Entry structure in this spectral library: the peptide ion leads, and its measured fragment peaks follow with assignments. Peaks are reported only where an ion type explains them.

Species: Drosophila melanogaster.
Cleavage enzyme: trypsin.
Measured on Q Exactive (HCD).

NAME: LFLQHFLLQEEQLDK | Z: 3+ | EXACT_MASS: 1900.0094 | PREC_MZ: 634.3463
No.,peak_mz,relative abundance,label
1,101.07,19,immonium Q
2,110.07,30,immonium H
3,120.08,100,immonium F
4,129.10,22,y1-H2O
5,147.11,20,y1
6,233.16,75,a2
7,242.15,13,int LQ
8,261.16,28,b2
9,262.14,23,y2
10,285.13,12,int HF
11,375.22,15,y3
12,379.21,17,int LQH
13,503.28,12,y4
14,526.28,14,int FLQH
15,632.33,21,y5
16,639.36,18,b5
17,700.36,13,y11++
18,761.37,24,y6
19,786.43,22,b6
20,889.42,15,y7
21,899.51,17,b7
22,1002.51,18,y8
23,1115.59,15,y9
24,1262.66,12,y10
Certainty: almost certain, 99%

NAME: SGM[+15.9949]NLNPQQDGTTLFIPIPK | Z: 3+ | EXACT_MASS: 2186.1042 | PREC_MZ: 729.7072
No.,peak_mz,relative abundance,label
1,101.07,13,immonium Q
2,120.08,50,immonium F
3,129.10,21,y1-H2O
4,130.09,7,y1-NH3
5,147.11,15,y1
6,183.15,12,int IP-CO
7,187.14,12,int TL-CO
8,197.13,7,int TL-H2O
9,211.14,9,int IP
10,215.14,25,int TL
11,226.12,26,int PQ
12,226.15,12,y2-H2O
13,233.16,13,int LF-CO
14,244.17,100,y2
15,261.16,12,int LF
16,292.10,7,b3
17,354.18,11,int PQQ
18,406.14,9,b4
19,454.30,46,y4
20,469.20,12,int PQQD
21,502.20,11,b5-NH3
22,519.22,15,b5
23,567.38,9,y5
24,616.24,11,b6-NH3
25,633.26,14,b6
26,714.46,16,y6
27,827.54,8,y7
Certainty: almost certain, 99%

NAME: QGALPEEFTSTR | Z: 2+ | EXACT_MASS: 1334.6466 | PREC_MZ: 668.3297
No.,peak_mz,relative abundance,label
1,101.07,5,a1
2,120.08,11,immonium F
3,168.08,8,b2-H2O
4,175.12,10,y1
5,186.09,20,b2
6,199.11,9,int PE-CO
7,211.14,5,int LP
8,227.10,8,int PE
9,239.11,17,b3-H2O
10,240.10,13,b3-NH3
11,257.12,48,b3
12,352.20,12,b4-H2O
13,356.14,6,int PEE
14,426.20,5,y7-H2O++
15,483.73,15,y8++
16,611.32,12,y5
17,659.32,14,p-H2O++
18,740.36,15,y6
19,869.40,11,y7
20,966.45,100,y8
21,1079.54,12,y9
22,1150.58,6,y10
23,1207.60,5,y11
Certainty: almost certain, 99%

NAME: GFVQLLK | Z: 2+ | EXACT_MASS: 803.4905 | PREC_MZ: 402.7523
No.,peak_mz,relative abundance,label
1,120.08,100,immonium F
2,129.10,19,y1-H2O
3,130.09,12,y1-NH3
4,147.11,21,y1
5,177.10,76,a2
6,205.10,15,b2
7,214.15,3,int QL-CO
8,228.13,27,int VQ
9,242.15,4,int QL
10,260.20,17,y2
11,341.22,22,int VQL
12,355.23,4,int QLL
13,373.28,13,y3
14,483.33,6,y4-H2O
15,484.31,11,y4-NH3
16,501.34,12,y4
17,600.41,26,y5
Certainty: almost certain, 99%